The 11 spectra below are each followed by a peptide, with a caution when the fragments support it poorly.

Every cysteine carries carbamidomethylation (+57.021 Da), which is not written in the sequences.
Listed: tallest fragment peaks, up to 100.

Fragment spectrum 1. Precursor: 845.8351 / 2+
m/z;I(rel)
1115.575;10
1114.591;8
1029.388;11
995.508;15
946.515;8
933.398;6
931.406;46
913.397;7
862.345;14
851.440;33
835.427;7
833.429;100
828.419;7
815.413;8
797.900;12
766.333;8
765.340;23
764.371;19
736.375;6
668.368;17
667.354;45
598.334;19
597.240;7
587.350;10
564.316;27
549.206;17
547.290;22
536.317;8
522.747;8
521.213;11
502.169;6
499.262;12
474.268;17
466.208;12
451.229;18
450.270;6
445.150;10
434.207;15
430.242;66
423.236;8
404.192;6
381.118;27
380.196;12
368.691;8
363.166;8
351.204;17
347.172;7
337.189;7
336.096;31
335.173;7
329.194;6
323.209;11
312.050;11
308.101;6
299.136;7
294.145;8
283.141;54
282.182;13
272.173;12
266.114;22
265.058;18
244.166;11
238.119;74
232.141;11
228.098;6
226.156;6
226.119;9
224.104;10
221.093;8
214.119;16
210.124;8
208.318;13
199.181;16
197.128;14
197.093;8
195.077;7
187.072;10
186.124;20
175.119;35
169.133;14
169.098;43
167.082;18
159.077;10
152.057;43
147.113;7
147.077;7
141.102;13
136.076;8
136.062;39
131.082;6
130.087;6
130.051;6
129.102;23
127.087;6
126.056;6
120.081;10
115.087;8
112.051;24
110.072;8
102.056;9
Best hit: NVS[Phospho]PALPS[Phospho]PAS[Phospho]PTGR
Confidence: high
Cleavages seen: 8 of 14
Fragment annotation: 430.24 (y4), 283.14 (b3-H3PO4), 931.41 (y9-H3PO4), 667.35 (y7-H3PO4), 175.12 (y1), 336.10 (internal S[Phospho]PA), 381.12 (b3), 564.32 (b6-H3PO4), 186.12 (a2), 451.23 (b5-H3PO4), 668.37 (y7-H3PO4+i), 549.21 (b5), 214.12 (b2), 282.18 (internal PAL), 499.26 (y5-H3PO4), 380.20 (b4-H3PO4), 466.21 (y9-H3PO4^2), 1029.39 (y9), 232.14 (y2), 521.21 (a5), 197.09 (b2-NH3), 522.75 (y10-H3PO4^2), 597.24 (y5)

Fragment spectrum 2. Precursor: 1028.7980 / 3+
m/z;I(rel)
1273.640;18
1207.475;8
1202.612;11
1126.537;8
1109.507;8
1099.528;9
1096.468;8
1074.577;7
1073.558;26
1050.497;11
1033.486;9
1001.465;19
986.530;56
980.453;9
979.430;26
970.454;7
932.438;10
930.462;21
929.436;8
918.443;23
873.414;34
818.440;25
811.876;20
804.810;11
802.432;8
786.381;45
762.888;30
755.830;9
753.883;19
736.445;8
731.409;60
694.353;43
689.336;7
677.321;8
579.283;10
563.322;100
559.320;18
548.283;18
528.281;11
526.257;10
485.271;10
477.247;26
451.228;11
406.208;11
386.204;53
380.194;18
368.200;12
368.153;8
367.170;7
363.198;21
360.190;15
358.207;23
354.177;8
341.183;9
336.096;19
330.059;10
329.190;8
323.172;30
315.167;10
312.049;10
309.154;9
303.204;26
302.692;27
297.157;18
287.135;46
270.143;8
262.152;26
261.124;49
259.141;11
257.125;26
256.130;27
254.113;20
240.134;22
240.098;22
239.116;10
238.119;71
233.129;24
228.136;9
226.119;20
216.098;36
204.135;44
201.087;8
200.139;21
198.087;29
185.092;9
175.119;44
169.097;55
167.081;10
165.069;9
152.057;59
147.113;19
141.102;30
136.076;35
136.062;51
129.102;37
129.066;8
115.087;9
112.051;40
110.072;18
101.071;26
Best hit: none found

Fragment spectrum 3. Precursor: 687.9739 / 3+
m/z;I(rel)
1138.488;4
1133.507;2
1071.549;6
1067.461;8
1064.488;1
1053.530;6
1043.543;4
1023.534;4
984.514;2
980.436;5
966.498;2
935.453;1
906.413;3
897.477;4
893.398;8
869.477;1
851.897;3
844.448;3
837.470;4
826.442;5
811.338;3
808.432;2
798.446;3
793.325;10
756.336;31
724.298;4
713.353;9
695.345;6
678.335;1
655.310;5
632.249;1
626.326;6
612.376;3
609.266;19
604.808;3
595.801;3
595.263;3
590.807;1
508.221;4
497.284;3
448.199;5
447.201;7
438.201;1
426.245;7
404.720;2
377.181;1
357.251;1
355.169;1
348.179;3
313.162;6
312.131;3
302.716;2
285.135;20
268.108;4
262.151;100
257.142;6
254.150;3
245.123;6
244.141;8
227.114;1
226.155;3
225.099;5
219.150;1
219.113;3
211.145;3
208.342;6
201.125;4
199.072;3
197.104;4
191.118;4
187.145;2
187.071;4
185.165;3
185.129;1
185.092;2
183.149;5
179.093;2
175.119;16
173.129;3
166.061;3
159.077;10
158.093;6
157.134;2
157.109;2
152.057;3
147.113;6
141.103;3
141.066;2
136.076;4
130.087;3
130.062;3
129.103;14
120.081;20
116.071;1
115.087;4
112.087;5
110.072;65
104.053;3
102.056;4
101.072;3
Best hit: RSS[Phospho]IAESLASSHFTMDSR
Confidence: medium
Could also be: RS[Phospho]SIAESLASSHFTMDSR [very low]
These differ only in where the modification sits.
Fragment annotation, taking the likeliest candidate: 262.15 (y2), 110.07 (imm H), 756.34 (y6), 120.08 (imm F), 285.14 (internal HF), 609.27 (y5), 175.12 (y1), 793.33 (b7-H2O), 159.08 (internal AS), 713.35 (b7-H3PO4), 893.40 (y7), 1067.46 (y9), 244.14 (b2), 426.25 (b4-H3PO4), 447.20 (y7^2), 257.14 (internal HF-CO), 1071.55 (b11-H3PO4), 626.33 (b6-H3PO4), 313.16 (b3-H3PO4), 158.09 (y1-NH3), 245.12 (y2-NH3), 112.09 (imm R-NH3), 225.10 (internal SH), 980.44 (y8), 655.31 (prec-H3PO4^3), 826.44 (b8-H3PO4), 897.48 (b9-H3PO4), 1138.49 (y10), 724.30 (b6), 201.13 (internal SL), 508.22 (y4), 197.10 (internal SH-CO), 102.06 (imm E), 497.28 (b5-H3PO4), 104.05 (imm M), 595.26 (b5), 851.90 (b16-H3PO4^2), 811.34 (b7), 312.13 (internal SSH), 604.81 (b12-H3PO4^2), 173.13 (internal SL-CO), 906.41 (b8-H2O), 157.11 (y1-H2O), 984.51 (b10-H3PO4), 157.13 (internal IA-CO), 141.07 (internal AS-H2O), 377.18 (y3), 227.11 (b2-NH3), 438.20 (y7-H2O^2), 185.13 (internal IA), 678.34 (b13-H3PO4^2), 1064.49 (b10-H2O)

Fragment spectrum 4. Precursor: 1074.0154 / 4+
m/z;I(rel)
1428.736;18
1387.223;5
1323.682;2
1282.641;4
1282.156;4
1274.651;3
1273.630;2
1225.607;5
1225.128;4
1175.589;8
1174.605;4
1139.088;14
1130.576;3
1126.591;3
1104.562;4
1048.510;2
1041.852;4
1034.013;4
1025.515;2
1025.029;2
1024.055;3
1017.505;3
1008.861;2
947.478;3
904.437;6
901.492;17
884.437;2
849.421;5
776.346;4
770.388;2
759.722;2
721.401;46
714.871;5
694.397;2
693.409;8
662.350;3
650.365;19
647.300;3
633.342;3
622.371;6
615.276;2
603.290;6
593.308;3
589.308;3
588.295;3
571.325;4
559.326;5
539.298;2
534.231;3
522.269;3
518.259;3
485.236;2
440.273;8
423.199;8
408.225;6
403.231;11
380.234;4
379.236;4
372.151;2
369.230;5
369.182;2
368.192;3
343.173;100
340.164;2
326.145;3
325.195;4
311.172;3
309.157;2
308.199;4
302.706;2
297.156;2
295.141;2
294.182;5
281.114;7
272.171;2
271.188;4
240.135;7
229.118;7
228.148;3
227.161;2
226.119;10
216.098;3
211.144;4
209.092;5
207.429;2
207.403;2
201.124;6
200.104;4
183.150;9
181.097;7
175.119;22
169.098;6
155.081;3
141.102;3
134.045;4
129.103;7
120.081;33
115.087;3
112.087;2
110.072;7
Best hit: RADPPIAPT[Phospho]PQNT[Phospho]PLNTAPISSHAQQPGVASIKEEDLDR at M+1
Confidence: fairly high
Cleavages seen: 20 of 38
Fragment annotation: 343.17 (b3), 721.40 (b7), 175.12 (y1), 650.37 (b6), 1428.74 (y13), 901.49 (b9-H3PO4), 1139.09 (y21^2), 403.23 (y3), 226.12 (internal PQ), 183.15 (internal PI-CO), 1175.59 (y10), 423.20 (b4-NH3), 693.41 (a7), 229.12 (internal DL), 110.07 (imm H), 201.12 (internal IS), 169.10 (internal AP), 904.44 (y7), 622.37 (a6), 714.87 (y13^2), 1387.22 (y26^2), 1174.61 (y22^2), 776.35 (y6), 200.10 (internal AQ), 1282.64 (y24^2+i), 211.14 (internal PI), 1225.13 (y23^2), 379.24 (internal PPIA), 308.20 (internal PPI), 1104.56 (y9), 1282.16 (y24^2), 1034.01 (y19^2), 141.10 (internal AP-CO), 155.08 (internal PG), 326.15 (b3-NH3), 633.34 (b6-NH3), 593.31 (internal PISSHA), 1274.65 (y11), 518.26 (y4), 228.15 (b2), 1126.59 (b11-H3PO4), 1130.58 (y21-NH3^2), 216.10 (internal NT), 647.30 (y5), 522.27 (internal PISSH), 588.30 (y10^2), 112.09 (imm R-NH3), 340.16 (internal PQN), 759.72 (y21^3), 1273.63 (y24-NH3^2), 770.39 (y14-NH3^2), 1025.52 (y19-NH3^2)

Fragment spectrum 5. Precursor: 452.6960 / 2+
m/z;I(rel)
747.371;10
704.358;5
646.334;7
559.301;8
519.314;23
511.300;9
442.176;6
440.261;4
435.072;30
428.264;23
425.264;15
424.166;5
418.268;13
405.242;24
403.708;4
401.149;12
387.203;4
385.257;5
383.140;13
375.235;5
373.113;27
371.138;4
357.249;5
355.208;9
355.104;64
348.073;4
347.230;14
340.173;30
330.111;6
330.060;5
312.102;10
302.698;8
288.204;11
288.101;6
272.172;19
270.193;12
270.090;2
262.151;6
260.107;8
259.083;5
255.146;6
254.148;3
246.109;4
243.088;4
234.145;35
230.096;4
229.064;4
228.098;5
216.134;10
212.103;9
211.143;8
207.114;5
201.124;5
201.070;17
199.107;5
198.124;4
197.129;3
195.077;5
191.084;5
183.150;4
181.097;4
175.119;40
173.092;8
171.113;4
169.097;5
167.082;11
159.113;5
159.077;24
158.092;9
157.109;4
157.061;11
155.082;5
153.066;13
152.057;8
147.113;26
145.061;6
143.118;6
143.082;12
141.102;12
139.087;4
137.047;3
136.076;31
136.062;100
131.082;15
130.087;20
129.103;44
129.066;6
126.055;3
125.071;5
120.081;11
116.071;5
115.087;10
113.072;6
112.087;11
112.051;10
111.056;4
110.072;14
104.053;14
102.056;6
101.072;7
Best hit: SS[Phospho]MTALSK
Confidence: low
Could also be: S[Phospho]SMTALSK [very low]
These differ only in where the modification sits.
Fragment annotation, taking the likeliest candidate: 129.10 (y1-H2O), 234.15 (y2), 147.11 (y1), 519.31 (y5), 130.09 (y1-NH3), 104.05 (imm M), 347.23 (y3), 418.27 (y4), 157.06 (b2-H3PO4), 216.13 (y2-H2O), 288.10 (b3-H3PO4), 201.12 (y4-NH3^2), 403.71 (prec-H3PO4^2)

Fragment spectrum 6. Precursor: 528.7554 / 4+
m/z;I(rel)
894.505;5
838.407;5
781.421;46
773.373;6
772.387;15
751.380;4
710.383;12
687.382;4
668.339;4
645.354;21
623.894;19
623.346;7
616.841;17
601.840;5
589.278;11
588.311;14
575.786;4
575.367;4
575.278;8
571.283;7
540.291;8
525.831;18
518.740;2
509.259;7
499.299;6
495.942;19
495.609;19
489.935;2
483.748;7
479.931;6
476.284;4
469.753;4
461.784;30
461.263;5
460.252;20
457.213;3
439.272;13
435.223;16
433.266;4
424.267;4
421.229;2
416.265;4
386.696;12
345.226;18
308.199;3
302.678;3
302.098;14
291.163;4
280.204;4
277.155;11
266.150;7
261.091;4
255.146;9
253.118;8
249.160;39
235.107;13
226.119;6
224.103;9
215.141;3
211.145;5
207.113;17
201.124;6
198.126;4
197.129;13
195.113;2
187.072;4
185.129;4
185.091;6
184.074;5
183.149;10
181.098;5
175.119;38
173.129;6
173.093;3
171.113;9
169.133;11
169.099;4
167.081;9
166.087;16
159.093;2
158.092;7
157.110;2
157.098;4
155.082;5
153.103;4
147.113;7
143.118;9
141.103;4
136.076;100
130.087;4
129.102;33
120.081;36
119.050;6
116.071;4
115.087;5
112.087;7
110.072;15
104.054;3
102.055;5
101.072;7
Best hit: AGSHRPPS[Phospho]PPIPSYQDAVR
Confidence: fairly high
Cleavages seen: 8 of 18
Fragment annotation: 136.08 (imm Y), 175.12 (y1), 460.25 (y4), 345.23 (y3), 435.22 (b9-H3PO4^2), 110.07 (imm H), 772.39 (b8-H3PO4), 588.31 (y5), 386.70 (b8-H3PO4^2), 589.28 (b11^2), 540.29 (b11-H3PO4^2), 158.09 (y1-NH3), 571.28 (y5-NH3), 101.07 (a2), 509.26 (b5), 112.09 (imm R-NH3), 483.75 (b10-H3PO4^2), 838.41 (y7), 461.26 (y4+i), 751.38 (y6), 308.20 (internal PPI), 157.11 (y1-H2O), 159.09 (y1-NH3+i)

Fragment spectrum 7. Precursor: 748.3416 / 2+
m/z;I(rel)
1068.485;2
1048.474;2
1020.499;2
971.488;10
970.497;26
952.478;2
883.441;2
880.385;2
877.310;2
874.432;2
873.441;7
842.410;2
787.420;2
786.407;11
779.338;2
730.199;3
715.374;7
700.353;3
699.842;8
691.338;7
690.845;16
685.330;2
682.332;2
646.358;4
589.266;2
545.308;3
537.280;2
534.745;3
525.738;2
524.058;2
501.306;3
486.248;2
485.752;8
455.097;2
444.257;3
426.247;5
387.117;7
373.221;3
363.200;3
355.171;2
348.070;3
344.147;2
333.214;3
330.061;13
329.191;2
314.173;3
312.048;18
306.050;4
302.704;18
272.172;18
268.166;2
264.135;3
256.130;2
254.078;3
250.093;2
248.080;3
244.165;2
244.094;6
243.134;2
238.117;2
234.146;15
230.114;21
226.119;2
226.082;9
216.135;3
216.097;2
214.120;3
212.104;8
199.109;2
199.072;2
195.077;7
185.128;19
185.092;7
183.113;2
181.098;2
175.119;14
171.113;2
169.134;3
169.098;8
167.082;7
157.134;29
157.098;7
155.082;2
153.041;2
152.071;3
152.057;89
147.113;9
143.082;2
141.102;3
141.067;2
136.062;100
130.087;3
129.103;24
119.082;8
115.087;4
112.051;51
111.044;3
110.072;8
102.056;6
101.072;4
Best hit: ALENPSAS[Phospho]TTATPR
Confidence: fairly high
Could also be: ALENPS[Phospho]ASTTATPR [very low]
These differ only in where the modification sits.
Cleavages seen: 9 of 13
Fragment annotation, taking the likeliest candidate: 157.13 (a2), 970.50 (y10-H3PO4), 185.13 (b2), 272.17 (y2), 175.12 (y1), 786.41 (y8-H3PO4), 971.49 (y10-H3PO4+i), 485.75 (y10-H3PO4^2), 715.37 (y7-H3PO4), 873.44 (y9-H3PO4), 102.06 (imm E), 426.25 (y4-H2O), 646.36 (y6), 534.75 (y10^2), 444.26 (y4), 545.31 (y5), 314.17 (b3), 373.22 (y3), 525.74 (y10-H2O^2), 874.43 (y9-H3PO4+i), 787.42 (y8-H3PO4+i), 256.13 (internal PSA), 486.25 (y10-H3PO4^2+i), 1068.49 (y10), 238.12 (internal PSA-H2O)

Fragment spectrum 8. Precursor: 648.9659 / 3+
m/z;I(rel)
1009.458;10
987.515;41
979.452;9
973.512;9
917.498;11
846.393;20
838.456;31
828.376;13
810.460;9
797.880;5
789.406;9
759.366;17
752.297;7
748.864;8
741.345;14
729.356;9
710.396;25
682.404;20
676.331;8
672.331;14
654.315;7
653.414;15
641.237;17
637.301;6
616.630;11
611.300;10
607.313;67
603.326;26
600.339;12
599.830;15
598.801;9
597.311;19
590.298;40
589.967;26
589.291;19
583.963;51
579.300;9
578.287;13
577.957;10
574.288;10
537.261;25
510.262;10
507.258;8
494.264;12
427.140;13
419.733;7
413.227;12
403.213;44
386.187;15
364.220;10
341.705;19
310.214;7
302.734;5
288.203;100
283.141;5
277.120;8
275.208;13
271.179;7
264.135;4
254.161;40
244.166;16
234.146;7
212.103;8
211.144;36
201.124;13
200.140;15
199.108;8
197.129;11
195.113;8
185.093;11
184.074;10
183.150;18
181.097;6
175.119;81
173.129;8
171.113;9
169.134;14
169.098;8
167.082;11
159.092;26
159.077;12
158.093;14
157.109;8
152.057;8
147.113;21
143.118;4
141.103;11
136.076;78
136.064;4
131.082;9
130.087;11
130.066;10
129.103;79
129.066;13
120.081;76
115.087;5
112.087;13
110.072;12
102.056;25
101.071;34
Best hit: AGQRPSLQYSST[Phospho]WPMR
Confidence: fairly high
Cleavages seen: 8 of 15
Fragment annotation: 175.12 (y1), 136.08 (imm Y), 403.21 (y3), 101.07 (a2), 838.46 (b8), 159.09 (imm W), 710.40 (b7), 846.39 (y7-H3PO4), 682.40 (a7), 597.31 (b6), 589.29 (y4), 759.37 (y6-H3PO4), 386.19 (y3-NH3), 158.09 (y1-NH3), 672.33 (y5-H3PO4), 129.07 (b2), 112.09 (imm R-NH3), 413.23 (b4), 1009.46 (y8-H3PO4), 810.46 (a8), 579.30 (b6-H2O), 676.33 (internal PSLQYS), 157.11 (y1-H2O), 419.73 (b8^2), 752.30 (y5-H2O)

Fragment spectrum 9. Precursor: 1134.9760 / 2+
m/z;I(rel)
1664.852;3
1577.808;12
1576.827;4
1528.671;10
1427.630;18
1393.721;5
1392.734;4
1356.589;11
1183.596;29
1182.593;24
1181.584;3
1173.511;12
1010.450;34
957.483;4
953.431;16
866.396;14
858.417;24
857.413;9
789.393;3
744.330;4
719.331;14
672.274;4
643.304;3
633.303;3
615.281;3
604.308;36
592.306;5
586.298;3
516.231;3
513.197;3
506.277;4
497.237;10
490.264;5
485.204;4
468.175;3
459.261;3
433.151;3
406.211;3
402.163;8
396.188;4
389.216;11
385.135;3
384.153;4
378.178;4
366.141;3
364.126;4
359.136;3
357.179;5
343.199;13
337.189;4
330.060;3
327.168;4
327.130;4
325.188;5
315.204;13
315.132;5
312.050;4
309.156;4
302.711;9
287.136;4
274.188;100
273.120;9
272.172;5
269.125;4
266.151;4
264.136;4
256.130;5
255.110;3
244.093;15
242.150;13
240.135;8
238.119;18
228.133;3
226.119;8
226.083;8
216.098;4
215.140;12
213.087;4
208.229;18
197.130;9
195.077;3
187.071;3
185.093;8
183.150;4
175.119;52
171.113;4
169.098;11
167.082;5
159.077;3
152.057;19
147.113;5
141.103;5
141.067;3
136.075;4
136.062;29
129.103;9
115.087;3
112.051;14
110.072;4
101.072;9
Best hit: GAITGNETAS[Phospho]NYGSFDNTDVR
Confidence: high
Cleavages seen: 13 of 20
Fragment annotation: 274.19 (y2), 175.12 (y1), 604.31 (y5), 1010.45 (y9), 1427.63 (y13-H3PO4), 953.43 (y8), 244.09 (internal NE), 719.33 (y6), 866.40 (y7), 343.20 (b4), 315.20 (a4), 242.15 (b3), 215.14 (internal IT), 1173.51 (y10), 1356.59 (y12-H3PO4), 389.22 (y3), 1528.67 (y14-H3PO4), 497.24 (b6-NH3), 101.07 (a2), 197.13 (internal IT-H2O), 273.12 (internal TGN), 226.08 (internal NE-H2O), 402.16 (internal TGNE), 490.26 (y4), 325.19 (b4-H2O), 216.10 (internal NT), 136.08 (imm Y), 141.07 (internal TG-H2O), 159.08 (internal TG), 586.30 (y5-H2O), 643.30 (b7), 255.11 (internal TGN-H2O)

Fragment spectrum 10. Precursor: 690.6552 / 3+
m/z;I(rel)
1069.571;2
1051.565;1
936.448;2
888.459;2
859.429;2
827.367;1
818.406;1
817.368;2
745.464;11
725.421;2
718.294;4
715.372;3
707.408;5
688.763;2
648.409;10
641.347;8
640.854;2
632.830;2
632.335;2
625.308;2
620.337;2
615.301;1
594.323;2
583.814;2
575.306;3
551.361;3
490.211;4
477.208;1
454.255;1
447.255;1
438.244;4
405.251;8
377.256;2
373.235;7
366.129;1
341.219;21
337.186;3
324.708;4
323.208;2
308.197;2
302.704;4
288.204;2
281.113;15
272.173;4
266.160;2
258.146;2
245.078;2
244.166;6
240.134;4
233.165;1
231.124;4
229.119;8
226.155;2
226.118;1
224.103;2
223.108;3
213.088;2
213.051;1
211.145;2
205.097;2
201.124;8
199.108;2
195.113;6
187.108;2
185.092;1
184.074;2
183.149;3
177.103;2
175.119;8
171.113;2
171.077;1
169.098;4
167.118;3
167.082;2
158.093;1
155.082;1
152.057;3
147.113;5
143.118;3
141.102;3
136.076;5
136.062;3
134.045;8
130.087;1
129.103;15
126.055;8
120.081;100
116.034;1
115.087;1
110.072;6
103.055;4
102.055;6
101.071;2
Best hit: KHNTGSTSSDET[Phospho]PPPLPPK
Confidence: medium
Could also be: KHNTGSTSS[Phospho]DETPPPLPPK [very low]; KHNTGSTS[Phospho]SDETPPPLPPK [very low]
These differ only in where the modification sits.
Fragment annotation, taking the likeliest candidate: 341.22 (y3), 129.10 (y1-H2O), 745.46 (y7), 648.41 (y6), 373.24 (y7^2), 244.17 (y2), 102.06 (imm E), 110.07 (imm H), 147.11 (y1), 324.71 (y6^2), 551.36 (y5), 171.11 (y3^2), 323.21 (y3-H2O), 625.31 (b6), 266.16 (b2), 226.16 (y2-H2O), 130.09 (y1-NH3)

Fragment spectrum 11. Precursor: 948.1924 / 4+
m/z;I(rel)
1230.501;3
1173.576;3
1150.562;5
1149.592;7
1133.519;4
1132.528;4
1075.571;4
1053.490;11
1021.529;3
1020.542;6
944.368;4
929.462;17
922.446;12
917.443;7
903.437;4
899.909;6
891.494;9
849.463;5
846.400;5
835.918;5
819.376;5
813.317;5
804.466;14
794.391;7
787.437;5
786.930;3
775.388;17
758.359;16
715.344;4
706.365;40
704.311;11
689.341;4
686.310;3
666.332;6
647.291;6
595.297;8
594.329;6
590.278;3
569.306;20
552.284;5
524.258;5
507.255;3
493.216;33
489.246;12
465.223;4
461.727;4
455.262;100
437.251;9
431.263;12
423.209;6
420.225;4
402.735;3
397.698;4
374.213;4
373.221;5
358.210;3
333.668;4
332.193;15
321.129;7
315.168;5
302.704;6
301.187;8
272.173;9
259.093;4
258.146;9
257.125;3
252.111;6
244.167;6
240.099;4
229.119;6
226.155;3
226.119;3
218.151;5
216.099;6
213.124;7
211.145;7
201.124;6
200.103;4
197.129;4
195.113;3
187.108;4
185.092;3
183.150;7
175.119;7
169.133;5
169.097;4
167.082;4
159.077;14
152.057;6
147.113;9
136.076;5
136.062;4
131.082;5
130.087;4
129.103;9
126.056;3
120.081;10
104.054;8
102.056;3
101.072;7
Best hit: none found

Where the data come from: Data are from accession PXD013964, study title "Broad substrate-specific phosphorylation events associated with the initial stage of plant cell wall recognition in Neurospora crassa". Taxon: Neurospora crassa. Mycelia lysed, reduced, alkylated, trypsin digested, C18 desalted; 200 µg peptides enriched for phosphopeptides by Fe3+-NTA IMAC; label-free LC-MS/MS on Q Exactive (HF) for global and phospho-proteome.